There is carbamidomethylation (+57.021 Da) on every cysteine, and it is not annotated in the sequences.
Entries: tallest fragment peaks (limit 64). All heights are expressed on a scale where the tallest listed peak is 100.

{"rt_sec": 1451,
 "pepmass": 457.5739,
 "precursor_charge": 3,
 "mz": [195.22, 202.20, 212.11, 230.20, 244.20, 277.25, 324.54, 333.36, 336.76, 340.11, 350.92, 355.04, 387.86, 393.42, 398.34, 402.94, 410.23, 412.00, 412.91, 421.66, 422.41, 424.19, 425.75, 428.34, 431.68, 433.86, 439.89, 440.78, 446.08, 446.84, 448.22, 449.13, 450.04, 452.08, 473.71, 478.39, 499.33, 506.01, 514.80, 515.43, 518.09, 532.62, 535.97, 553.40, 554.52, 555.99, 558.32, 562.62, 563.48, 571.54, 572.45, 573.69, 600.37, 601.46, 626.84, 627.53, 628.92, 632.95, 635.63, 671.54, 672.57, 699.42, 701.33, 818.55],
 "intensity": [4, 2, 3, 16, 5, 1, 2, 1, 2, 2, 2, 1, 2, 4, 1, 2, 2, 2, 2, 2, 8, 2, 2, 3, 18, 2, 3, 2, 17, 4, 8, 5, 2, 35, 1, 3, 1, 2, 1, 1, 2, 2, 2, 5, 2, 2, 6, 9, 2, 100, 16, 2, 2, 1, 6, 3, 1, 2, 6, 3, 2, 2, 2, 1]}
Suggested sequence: TQADHFINTVPK, probability 0.99
Modifications: none
Precursor mass error: +0.6 ppm
Intensity explained: 45%
Species: Eubacterium limosum
Observed mass: 1369.700 Da
Labelled peaks:
212.11  b2-H2O
230.20  b2
244.20  y2
478.39  y8 2+
535.97  y9 2+
553.40  b5
554.52  b5 13C
558.32  y5
562.62  y10-H2O 2+
571.54  y10 2+
635.63  y11 2+
671.54  y6
672.57  y6 13C

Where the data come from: Sample organism: Eubacterium limosum. Experimental condition: strain: ATCC 8486; genome: CP019962.1; material: cells; treatment: gamma-butyrobetaine as growth substrate; dose: 50 mM; medium: defined anaerobic low salt medium. The peptides come from proteins digested with trypsin. Spectra were acquired on Orbitrap Fusion. Fragment masses are of low resolution, good to about 0.5 m/z.